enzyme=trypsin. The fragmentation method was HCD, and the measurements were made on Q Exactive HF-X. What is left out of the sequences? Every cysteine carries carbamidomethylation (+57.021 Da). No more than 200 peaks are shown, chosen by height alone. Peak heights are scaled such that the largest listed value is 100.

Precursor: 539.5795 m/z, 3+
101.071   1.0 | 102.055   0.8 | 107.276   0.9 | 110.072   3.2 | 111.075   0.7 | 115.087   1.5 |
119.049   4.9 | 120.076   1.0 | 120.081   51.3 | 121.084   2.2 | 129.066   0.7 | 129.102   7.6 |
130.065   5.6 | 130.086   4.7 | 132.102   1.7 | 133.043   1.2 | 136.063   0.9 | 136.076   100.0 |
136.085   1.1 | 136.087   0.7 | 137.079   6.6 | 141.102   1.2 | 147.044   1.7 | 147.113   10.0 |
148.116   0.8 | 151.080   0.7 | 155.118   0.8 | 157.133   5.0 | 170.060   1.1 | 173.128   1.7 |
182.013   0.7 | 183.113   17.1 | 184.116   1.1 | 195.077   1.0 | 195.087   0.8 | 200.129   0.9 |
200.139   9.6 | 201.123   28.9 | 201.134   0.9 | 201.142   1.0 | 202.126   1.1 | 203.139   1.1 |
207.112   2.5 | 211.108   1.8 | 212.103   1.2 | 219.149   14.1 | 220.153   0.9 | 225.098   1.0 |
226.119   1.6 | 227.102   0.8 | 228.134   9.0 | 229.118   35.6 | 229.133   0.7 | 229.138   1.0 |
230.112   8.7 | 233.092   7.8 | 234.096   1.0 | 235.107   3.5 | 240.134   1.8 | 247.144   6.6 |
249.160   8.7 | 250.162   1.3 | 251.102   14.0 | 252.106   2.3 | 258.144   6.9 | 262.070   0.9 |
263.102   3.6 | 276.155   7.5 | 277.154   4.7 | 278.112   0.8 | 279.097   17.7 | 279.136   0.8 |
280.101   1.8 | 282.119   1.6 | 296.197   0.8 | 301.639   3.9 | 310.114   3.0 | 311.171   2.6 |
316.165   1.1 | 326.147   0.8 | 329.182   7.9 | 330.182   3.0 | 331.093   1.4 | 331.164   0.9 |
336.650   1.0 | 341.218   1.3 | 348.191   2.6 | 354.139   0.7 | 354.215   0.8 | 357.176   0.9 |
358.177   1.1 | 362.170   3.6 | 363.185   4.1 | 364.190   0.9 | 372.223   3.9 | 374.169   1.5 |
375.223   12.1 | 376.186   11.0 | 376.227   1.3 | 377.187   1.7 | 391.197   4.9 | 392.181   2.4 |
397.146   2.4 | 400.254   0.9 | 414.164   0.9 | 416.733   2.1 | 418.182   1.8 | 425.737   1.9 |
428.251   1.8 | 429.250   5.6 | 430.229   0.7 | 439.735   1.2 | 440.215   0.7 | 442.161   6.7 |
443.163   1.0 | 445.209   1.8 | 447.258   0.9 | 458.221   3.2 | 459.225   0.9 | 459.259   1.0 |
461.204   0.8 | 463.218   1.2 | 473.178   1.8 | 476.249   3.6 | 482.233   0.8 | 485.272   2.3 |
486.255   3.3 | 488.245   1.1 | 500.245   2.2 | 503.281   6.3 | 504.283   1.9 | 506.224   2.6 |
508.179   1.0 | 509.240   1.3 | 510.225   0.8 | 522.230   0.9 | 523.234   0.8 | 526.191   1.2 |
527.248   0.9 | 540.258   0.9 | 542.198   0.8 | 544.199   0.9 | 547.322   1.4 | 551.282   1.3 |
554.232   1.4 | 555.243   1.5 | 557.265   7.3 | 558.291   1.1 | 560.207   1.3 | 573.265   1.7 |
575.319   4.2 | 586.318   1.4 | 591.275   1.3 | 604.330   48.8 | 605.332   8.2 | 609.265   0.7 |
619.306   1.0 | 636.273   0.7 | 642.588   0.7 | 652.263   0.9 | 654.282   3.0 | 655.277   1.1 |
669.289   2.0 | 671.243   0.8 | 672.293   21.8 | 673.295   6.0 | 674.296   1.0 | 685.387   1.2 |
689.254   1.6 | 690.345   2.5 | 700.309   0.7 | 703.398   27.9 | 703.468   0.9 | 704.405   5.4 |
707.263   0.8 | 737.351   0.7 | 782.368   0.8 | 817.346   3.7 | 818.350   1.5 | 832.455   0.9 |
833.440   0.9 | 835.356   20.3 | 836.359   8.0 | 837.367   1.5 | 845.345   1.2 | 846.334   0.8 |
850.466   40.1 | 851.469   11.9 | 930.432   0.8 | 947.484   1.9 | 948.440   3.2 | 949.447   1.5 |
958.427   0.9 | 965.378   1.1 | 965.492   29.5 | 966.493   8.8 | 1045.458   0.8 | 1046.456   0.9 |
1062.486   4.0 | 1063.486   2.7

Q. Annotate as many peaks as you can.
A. y1 +K = 147.113; y2 +E = 276.155; y3 +S = 363.185; y4 +H = 500.245; y5 +G = 557.265; y5^2 = 279.136; y6 +N[Deamidated] = 672.293; y6^2 = 336.650; y7 +Y = 835.356; y7^2 = 418.182; y8 +I = 948.440; y9 +N = 1062.486; b2 +YD = 279.097; b3 +Y = 442.161; b4 +L = 555.243; b5 +N = 669.289; b6 +I = 782.368; y1-18 = 129.102; y1-17 = 130.086; y2-18 = 258.144; y4-18 = 482.233; y6-18 = 654.282; y7-18 = 817.346; y8-18 = 930.432; y9-17 = 1045.458; b5-17 = 652.263; a2 = 251.102; a3 = 414.164; a4 = 527.248; int GHS = 282.119; int N[Deamidated]GH = 310.114; int LNI = 341.218; int HSE = 354.139; int YLN = 391.197; int DYL = 392.181; int N[Deamidated]GHS = 397.146; int YN[Deamidated]GH = 473.178; int YLNI = 504.283; int DYLN = 506.224; imm E = 102.055; imm H = 110.072; imm Y = 136.076; imm H 13C = 111.075; imm Y 13C = 137.079; y1 13C = 148.116; a2 13C = 252.106; b2 13C = 280.101; y3 13C = 364.190; b3 13C = 443.163; y6 13C = 673.295; y6 13C2 = 674.296; y7-18 13C = 818.350; y7 13C = 836.359; y7 13C2 = 837.367; y8 13C = 949.447; y9-17 13C = 1046.456; y9 13C = 1063.486

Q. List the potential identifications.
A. YDYLNIYN[Deamidated]GHSEK [confident]

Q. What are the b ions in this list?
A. b2, b3, b4, b5 and b6.